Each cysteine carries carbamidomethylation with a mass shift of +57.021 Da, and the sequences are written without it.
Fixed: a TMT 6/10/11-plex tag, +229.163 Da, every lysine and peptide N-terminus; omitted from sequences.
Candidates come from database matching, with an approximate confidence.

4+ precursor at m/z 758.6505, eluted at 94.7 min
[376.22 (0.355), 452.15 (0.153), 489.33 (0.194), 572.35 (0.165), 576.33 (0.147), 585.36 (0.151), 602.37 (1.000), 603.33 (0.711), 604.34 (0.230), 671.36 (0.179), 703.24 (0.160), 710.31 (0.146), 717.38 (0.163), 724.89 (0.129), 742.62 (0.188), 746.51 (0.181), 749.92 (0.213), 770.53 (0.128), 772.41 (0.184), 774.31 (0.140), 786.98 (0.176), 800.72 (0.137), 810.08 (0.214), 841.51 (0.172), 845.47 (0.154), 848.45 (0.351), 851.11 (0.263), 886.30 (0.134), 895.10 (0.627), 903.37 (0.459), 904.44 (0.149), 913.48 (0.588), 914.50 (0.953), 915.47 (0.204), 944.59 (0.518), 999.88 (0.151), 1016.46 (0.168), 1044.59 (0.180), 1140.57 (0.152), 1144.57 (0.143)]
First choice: EQSEAELQVAQQENHHLNLDLK
Confidence in the match: confident, 99%
Other contenders: -
Mods: only the fixed ones; Chemical formula: C124[13C]8H213N35[15N]2O44; Calculated mass: 3030.5776 Da; Precursor error: -1.6 ppm; Explained intensity: 39%; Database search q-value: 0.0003; Protein: Calcium-binding and coiled-coil domain-containing protein 1 (CALCOCO1, Q9P1Z2); Residues: 280-301; Stretches of unproven order: E1-E4, A10-H16, L17-N18
Ions assigned: {"376.22": "y1", "489.33": "y2", "604.34": "y3", "703.24": "b4", "717.38": "y4", "774.31": "b5", "810.08": "b19+++", "841.51": "b13-H2O++", "848.45": "b20+++", "895.10": "y13++", "903.37": "b6", "904.44": "b6 13C", "944.59": "y6", "1016.46": "b7", "1044.59": "b16++", "1144.57": "b8"}

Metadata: Material from Homo sapiens was analysed. The protein sample was treated with trypsin for digestion. Fragment spectra were generated by CID and measured on Orbitrap Fusion. Fragment m/z values are accurate only to about 0.5.